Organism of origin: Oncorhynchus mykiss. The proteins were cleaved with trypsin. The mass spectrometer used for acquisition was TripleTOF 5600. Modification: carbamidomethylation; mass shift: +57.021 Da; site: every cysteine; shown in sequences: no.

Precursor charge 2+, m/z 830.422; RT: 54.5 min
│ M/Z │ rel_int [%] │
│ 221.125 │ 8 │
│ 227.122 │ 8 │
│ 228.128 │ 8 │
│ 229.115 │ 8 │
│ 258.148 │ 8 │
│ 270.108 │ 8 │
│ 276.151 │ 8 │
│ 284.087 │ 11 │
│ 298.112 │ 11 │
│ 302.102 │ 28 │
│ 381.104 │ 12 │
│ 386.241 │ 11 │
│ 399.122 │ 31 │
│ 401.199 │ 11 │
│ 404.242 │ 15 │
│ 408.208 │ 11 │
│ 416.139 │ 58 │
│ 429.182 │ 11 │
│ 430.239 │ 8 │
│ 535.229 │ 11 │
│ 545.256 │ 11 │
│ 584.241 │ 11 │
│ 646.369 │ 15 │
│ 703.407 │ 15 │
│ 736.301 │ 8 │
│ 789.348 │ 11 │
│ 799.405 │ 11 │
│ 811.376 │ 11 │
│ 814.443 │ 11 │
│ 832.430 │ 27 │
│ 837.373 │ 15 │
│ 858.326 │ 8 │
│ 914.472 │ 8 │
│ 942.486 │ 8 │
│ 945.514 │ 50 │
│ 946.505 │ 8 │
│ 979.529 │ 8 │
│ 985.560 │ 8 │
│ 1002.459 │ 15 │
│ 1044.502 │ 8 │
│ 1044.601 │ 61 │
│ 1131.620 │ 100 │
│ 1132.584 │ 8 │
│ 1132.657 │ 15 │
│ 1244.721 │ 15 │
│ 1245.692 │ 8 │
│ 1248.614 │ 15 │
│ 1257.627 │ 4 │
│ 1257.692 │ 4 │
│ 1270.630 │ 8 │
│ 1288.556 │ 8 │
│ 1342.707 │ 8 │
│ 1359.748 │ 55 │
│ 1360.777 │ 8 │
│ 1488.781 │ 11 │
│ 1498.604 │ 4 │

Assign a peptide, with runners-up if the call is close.
1. NGEDISVLEGELKEK: 99%

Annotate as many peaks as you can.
{"internal-DI": 229.115, "y2-H2O": 258.148, "y2": 276.151, "b3-NH3": 284.087, "y3-H2O": 386.241, "b4-NH3": 399.122, "y7-NH3++": 408.208, "b4": 416.139, "y5": 646.369, "y6": 703.407, "b8-NH3": 811.376, "y7-H2O": 814.443, "y7": 832.430, "y8": 945.514, "y9": 1044.601, "y10": 1131.620, "y11": 1244.721, "y12-NH3": 1342.707, "y12": 1359.748, "y13": 1488.781}

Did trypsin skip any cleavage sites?
1 in total, after K13.

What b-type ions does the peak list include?
b4.

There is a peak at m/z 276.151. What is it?
You are looking at y2 at m/z 276.151, which corresponds to the last 2 residues (EK), charge 1+.

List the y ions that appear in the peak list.
y2, y5, y6, y7, y8, y9, y10, y11, y12 and y13.